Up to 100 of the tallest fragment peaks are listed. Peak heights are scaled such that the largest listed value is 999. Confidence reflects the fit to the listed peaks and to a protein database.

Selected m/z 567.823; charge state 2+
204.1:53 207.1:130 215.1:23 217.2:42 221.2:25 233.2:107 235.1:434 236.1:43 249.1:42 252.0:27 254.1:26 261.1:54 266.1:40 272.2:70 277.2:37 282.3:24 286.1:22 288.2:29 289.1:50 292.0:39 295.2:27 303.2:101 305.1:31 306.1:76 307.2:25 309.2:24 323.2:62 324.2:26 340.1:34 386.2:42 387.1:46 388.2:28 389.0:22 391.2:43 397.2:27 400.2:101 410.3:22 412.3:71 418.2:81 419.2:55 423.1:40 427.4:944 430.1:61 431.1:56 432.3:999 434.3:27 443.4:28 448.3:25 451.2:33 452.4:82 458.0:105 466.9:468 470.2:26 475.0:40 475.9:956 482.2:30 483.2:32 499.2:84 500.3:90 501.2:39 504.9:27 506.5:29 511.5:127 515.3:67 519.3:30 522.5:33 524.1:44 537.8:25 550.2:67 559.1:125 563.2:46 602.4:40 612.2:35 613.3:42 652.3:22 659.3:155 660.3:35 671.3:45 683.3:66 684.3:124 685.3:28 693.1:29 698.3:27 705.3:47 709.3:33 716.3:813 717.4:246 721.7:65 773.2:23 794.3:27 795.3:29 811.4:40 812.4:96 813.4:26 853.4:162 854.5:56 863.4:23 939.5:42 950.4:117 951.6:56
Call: LAPHGGTLVNR
Est. probability: 99%
Elemental formula: C49H83N17O14
Identified fragments:
m/z 254.1: a3
m/z 289.1: y2
m/z 388.2: y3
m/z 391.2: a4
m/z 418.2: y8-H2O++
m/z 427.4: y8++
m/z 475.9: y9++
m/z 483.2: y4-H2O
m/z 511.5: y10++
m/z 515.3: b6-H2O
m/z 559.1: p-H2O++
m/z 659.3: y6
m/z 660.3: y6 isotope
m/z 698.3: y7-H2O
m/z 716.3: y7
m/z 717.4: y7 isotope
m/z 853.4: y8
m/z 854.5: y8 isotope
m/z 950.4: y9
m/z 951.6: y9 isotope

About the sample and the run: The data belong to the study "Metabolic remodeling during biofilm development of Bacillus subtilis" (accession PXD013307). Organism: Bacillus subtilis subsp. subtilis NCIB 3610 = ATCC 6051 = DSM 10. Sample details: strain: NCIB 3610; material: pellicle biofilm cells; time: 32 h. Enzyme used for proteolysis: trypsin. Fragmentation used: HCD. Fragment tolerance: 0.5 m/z.